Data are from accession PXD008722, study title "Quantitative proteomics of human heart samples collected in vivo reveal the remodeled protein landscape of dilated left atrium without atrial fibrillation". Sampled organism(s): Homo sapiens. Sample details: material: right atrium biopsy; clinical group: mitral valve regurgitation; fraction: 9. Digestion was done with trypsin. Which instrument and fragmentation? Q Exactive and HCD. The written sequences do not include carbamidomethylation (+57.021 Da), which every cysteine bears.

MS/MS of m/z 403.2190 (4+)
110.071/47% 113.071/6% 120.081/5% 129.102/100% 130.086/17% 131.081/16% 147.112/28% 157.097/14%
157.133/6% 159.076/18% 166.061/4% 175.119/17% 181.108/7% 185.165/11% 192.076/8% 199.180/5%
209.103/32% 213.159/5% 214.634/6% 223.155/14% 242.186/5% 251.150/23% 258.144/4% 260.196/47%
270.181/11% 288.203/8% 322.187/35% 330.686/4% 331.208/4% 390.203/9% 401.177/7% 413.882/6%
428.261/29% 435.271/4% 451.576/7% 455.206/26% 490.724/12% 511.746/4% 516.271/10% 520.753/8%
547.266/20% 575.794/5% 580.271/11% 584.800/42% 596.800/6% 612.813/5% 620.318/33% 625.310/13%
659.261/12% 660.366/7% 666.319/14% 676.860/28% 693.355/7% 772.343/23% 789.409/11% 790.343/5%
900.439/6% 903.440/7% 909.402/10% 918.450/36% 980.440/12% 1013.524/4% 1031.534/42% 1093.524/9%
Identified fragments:
110.071,imm. H
129.102,y1-H2O
130.086,y1-NH3
131.081,a2
147.112,y1
157.097,internal GV
159.076,b2
181.108,internal AH-CO
185.165,internal VL-CO
209.103,internal AH
213.159,internal VL
223.155,internal HL-CO
242.186,y2-H2O
251.150,internal HL
258.144,b3
260.196,y2
270.181,internal GVL
322.187,internal LAH
330.686,y5(2+)
390.203,y9(3+)
401.177,internal ERD
413.882,y10(3+)
435.271,internal LAHL
451.576,y11(3+)
516.271,y8(2+)
575.794,y9-H2O(2+)
584.800,y9(2+)
620.318,y10(2+)
660.366,y5
676.860,y11(2+)
789.409,y6
900.439,y7-H2O
918.450,y7
1013.524,y8-H2O
1031.534,y8
Peptide call: TGVLAHLEEERDLK, secure, 99%
PTMs: none
Share of listed intensity explained: 70%
Bonds covered: 10 of 13
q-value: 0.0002
Taxon: Homo sapiens